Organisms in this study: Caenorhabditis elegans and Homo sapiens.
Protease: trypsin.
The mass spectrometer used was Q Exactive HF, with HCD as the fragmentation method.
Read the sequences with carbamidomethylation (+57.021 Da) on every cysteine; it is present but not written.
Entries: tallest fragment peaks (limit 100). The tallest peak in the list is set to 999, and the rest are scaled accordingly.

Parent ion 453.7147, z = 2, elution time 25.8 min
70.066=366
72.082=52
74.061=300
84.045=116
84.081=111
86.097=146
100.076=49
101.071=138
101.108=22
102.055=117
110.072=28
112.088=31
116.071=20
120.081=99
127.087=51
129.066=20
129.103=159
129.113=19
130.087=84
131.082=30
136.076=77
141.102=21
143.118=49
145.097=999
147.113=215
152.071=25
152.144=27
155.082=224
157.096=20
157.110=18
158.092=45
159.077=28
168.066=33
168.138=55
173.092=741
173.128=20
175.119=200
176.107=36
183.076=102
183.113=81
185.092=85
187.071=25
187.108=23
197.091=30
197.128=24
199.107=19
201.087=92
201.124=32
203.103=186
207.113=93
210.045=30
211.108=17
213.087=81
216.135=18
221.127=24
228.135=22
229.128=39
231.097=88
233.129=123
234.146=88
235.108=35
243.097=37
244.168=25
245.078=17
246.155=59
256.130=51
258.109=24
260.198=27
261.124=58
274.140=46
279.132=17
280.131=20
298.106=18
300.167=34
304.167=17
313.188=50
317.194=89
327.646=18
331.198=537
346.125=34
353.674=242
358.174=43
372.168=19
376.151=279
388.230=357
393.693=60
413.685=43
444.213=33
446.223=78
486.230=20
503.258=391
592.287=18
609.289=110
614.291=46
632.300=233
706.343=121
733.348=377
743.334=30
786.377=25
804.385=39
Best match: EAPYDPSK (confident, 99%)
PTMs: none
Error: +2.0 ppm
Share of listed intensity explained: 38%
Bond coverage: 6 of 7
Protein: Probable V-type proton ATPase subunit F (vha-9, Q23680)
Protein positions: 97-104
Species: Caenorhabditis elegans
Neutral mass: 905.415 Da
Order taken from the database: E1-A2
Fragment assignments: 147.113 y1; 234.146 y2; 331.198 y3; 446.223 y4; 609.289 y5; 706.343 y6; 353.674 y6++; 201.087 b2; 129.103 y1-H2O; 130.087 y1-NH3; 216.135 y2-H2O; 313.188 y3-H2O; 183.076 b2-H2O; 280.131 b3-H2O; 102.055 a1; 173.092 a2; 376.151 internal PYD; 70.066 imm(P); 84.045 imm(E-H2O); 84.081 imm(K-NH3); 101.108 imm(K); 136.076 imm(Y)